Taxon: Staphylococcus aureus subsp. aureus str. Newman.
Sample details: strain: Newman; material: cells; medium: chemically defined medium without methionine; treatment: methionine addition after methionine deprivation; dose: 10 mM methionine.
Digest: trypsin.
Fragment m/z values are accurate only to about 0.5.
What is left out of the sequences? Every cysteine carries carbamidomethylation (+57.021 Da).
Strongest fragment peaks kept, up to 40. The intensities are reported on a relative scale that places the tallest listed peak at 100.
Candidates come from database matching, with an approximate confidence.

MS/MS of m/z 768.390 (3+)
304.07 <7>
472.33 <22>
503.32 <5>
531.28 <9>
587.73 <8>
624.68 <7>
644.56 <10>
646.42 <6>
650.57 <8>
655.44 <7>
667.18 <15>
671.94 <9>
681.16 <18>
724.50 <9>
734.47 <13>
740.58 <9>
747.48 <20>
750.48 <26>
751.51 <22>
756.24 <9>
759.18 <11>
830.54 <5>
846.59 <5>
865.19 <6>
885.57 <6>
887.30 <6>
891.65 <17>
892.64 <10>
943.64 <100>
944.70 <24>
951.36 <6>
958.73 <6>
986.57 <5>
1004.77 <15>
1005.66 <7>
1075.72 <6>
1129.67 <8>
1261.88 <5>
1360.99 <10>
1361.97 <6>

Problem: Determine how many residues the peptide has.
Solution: Residues: 22.

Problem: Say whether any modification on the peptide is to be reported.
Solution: No, none to report.

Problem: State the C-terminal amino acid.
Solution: Residue: arginine (R).

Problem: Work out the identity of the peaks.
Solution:
ion	m/z
y8	846.59
y9	943.64
y9^2	472.33
y11	1129.67
y14^2	750.48
y17^2	887.30
y18^2	951.36
b3	304.07
b6	646.42
b11^2	587.73
b12	1261.88
b13^2	681.16
b17^2	865.19
b13-H2O^2	671.94
a5	503.32
b5 or b10^2	531.28
y7 or b7	747.48
y9 13C	944.70

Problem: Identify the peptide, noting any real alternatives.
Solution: GMDVKDTGKEISVPVGDETLGR
Conf.: 99%
Next best: none found

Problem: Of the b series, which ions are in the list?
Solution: b3, b6, b11, b12, b13 and b17.

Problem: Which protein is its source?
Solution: ATP synthase subunit beta (atpD, A6QIU7), residues 70 to 91.

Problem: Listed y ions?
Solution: y8, y9, y11, y14, y17 and y18.